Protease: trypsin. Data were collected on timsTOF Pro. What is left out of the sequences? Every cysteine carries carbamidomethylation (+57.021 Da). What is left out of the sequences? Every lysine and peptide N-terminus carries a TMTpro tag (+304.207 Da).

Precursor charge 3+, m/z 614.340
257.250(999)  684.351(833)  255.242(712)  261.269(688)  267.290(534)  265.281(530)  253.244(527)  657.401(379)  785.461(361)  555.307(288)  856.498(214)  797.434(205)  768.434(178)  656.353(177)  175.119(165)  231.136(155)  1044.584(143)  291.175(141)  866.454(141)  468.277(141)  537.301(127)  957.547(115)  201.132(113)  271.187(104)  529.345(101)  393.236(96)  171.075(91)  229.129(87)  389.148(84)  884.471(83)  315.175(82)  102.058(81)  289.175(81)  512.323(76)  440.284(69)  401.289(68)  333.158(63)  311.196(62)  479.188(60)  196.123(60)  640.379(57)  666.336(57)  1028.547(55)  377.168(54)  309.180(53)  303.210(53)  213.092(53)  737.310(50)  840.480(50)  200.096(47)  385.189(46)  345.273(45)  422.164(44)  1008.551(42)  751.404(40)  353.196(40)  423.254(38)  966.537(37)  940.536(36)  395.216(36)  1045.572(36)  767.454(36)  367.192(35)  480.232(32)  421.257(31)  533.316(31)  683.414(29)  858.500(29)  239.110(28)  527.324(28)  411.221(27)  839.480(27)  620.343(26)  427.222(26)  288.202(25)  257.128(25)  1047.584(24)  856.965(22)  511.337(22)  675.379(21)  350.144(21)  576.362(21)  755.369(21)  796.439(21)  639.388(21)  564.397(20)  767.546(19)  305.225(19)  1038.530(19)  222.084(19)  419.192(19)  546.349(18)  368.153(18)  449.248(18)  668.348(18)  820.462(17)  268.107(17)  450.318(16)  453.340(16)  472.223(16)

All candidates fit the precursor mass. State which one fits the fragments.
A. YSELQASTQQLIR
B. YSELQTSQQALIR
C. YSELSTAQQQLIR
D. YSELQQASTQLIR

C, YSELSTAQQQLIR.

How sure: secure, 99%
Annotation:
175.119 y1+
288.202 y2+
393.236 y6++
401.289 y3+
440.284 a1+
468.277 b1+
511.337 y4-H2O+
512.323 y4-NH3+
529.345 y4+
537.301 b2-H2O+
555.307 b2+
640.379 y5-NH3+
656.353 a3+
657.401 y5+
666.336 b3-H2O+
684.351 b3+
768.434 y6-NH3+
785.461 y6+
797.434 b4+
839.480 y7-NH3+
856.498 y7+
866.454 b5-H2O+
884.471 b5+
957.547 y8+
1038.530 b7-H2O+
1044.584 y9+